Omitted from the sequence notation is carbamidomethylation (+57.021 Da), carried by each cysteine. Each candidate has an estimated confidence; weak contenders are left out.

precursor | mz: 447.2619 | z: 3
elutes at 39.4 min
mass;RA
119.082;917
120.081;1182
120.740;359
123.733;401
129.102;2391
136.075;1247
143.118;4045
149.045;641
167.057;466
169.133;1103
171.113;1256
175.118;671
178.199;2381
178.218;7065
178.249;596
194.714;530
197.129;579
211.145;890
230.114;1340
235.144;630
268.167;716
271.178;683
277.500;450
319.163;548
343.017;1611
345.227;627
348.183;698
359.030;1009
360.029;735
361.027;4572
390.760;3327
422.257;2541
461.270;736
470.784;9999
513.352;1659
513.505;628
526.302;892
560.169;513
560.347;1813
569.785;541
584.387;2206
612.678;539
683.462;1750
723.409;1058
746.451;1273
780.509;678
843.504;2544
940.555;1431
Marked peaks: 470.784 y9^2, 143.118 a2, 843.504 y8, 422.257 y8^2, 560.347 y5, 940.555 y9, 746.451 y7, 171.113 b2, 526.302 y10-NH3^2, 271.178 y2-NH3, 175.118 y1, 345.227 y3
Plausible peptides:
1. GLTQPPSVSKGLR	99%
Molecular formula: C58H102N18O18
Theoretical neutral mass: 1338.7619 Da
Precursor mass error: +1.4 ppm
Intensity explained: 37%
Cleavages seen: 7 of 12
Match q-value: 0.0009
Observed mass: 1338.764 Da
Order not shown by the fragments: G1-L2, T3-Q4, S7-V8, S9-K10, G11-L12

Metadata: The sample under study is from Macaca mulatta. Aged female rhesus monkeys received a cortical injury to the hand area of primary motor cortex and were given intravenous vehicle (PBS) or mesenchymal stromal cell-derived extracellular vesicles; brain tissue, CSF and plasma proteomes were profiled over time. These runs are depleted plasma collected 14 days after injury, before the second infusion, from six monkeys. Sample details: material: depleted plasma; health: cortical injury of primary motor cortex; time: 14 days after injury (before second infusion). The proteins were cleaved with trypsin. Mass spectrometer Orbitrap Fusion Lumos, fragmentation HCD.